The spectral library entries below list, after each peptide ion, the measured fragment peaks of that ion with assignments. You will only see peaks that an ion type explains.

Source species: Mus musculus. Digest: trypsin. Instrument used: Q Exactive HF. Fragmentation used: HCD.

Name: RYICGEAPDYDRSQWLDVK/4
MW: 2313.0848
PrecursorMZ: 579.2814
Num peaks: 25
102.055 172 imm. E
129.102 478 y(1)-H2O+
130.086 259 y(1)-NH3+
136.076 219 imm. Y
147.113 518 y(1)+
159.091 119 imm. W
185.092 70 int(PD-CO)
187.071 112 int(GE)
213.087 128 int(PD)
217.128 130 b(3)++
246.181 614 y(2)+
290.081 58 int(CGE)
361.210 56 y(3)+
433.256 123 b(3)+
507.916 206 y(12)+++
522.231 63 int(YDRS)
536.265 102 b(4)+
593.286 245 b(5)+
655.328 176 y(10)++
694.332 202 a(6)+
712.842 230 y(11)++
722.328 999 b(6)+
761.368 490 y(12)++
765.371 175 a(7)+
793.364 262 b(7)+
Estimated probability: 90%